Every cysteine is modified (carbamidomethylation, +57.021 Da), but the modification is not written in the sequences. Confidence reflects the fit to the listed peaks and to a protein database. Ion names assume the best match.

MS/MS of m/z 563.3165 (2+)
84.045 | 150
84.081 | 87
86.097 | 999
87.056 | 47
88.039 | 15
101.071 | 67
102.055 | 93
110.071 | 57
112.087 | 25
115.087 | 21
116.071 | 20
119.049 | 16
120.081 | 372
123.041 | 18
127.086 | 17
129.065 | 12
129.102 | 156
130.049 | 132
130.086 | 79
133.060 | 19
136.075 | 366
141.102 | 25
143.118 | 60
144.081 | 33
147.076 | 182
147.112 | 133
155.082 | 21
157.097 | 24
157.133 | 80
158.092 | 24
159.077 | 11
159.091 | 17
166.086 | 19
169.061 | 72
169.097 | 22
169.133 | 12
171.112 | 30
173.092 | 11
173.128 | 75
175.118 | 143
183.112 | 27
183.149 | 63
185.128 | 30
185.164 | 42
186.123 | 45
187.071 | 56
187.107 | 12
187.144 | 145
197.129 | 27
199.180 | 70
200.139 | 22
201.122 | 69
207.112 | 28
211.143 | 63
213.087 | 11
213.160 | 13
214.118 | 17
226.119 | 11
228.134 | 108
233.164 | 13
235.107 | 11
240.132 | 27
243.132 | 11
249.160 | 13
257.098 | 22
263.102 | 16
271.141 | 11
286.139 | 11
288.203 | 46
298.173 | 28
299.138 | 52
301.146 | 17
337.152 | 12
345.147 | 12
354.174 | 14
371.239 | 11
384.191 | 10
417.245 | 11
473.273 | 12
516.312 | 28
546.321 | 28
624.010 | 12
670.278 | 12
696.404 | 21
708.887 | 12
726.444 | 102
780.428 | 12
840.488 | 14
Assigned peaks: 84.045 [imm. E-H2O]; 86.097 [imm. L/I]; 87.056 [imm. N]; 102.055 [a1]; 112.087 [imm. R-NH3]; 158.092 [y1-NH3]; 159.077 [a2]; 169.061 [b2-H2O]; 175.118 [y1]; 187.071 [b2]; 271.141 [int GVN]; 286.139 [b3]; 288.203 [y2]; 417.245 [y3]; 516.312 [y4]; 726.444 [y6]; 840.488 [y7]
Best match: EGVNPLVELR
Match confidence: high
Modified residues: none
Theoretical neutral mass: 1124.6190 Da
Intensity explained: 35%
Backbone bonds with an ion: 7 of 9
Protein: Anthranilate synthase component 1 (trpE, A0A521G3Y8)
Observed mass: 1124.618 Da
Order not fixed by the main ion series: E1-G2, P5-L6

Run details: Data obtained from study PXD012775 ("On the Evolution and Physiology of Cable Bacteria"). Biological source: Candidatus Electronema. Sediment bead-beaten in Tris buffer; supernatant aliquots lyophilized, treated with 0–100% formic acid, SDS-PAGE with 8 M urea loading buffer, in-gel digestion; label-free nanoLC-MS/MS (Ultimate3000, Q Exactive, HCD); searched against Ca. Electronema GS draft genome. Sample details: material: freshwater sediment enrichment lysate. Proteins were digested with trypsin. The peptides were measured on Q Exactive. These are deconvoluted peaks, so an ion of higher charge, the precursor included, can appear at its 1+ m/z.